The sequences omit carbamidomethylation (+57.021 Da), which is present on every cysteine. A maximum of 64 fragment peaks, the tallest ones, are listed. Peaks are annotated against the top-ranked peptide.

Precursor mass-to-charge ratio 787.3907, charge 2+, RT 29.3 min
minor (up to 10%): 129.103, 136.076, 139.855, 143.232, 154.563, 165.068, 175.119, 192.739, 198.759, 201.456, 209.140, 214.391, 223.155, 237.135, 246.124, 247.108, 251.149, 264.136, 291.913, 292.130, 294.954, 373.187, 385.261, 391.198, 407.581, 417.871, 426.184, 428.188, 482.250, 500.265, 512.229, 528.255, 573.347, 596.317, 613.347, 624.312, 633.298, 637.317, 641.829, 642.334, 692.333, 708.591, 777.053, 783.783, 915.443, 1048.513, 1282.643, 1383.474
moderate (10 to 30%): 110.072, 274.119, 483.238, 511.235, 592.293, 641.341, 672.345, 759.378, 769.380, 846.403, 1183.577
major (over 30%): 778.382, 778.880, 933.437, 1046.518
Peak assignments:
y1 +R: 175.119
y6: 672.345
y7 +S: 759.378
y8 +S: 846.403
y9 +S: 933.437
y10 +I: 1046.518
y11 +H: 1183.577
y11++: 592.293
y12 +V: 1282.643
y12++: 641.829
b2 +QY: 292.130
b3 +V: 391.198
b4 +H: 528.255
b5 +I: 641.341
y9-H2O: 915.443
b2-H2O: 274.119
b3-H2O: 373.187
b4-NH3: 511.235
b5-NH3: 624.312
a2: 264.136
a4: 500.265
a5: 613.347
parent-H2O++: 778.382
parent-NH3++: 778.880
int(VH-CO): 209.140
int(HI-CO): 223.155
int(VH): 237.135
int(HI): 251.149
imm. H: 110.072
imm. Y: 136.076
y12++ M+1: 642.334
Rank 1: QYVHISSSPQNTGR (99%)
Mods: none; Molecular formula: C66H104N22O23; Protein match: Ataxin-1 (ATXN1, P54253); Residues: 246-259; Protein's organism: Homo sapiens; Order taken from the database: Q1-Y2, P9-G13

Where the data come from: Biological source: Homo sapiens. Fragmentation was done with HCD.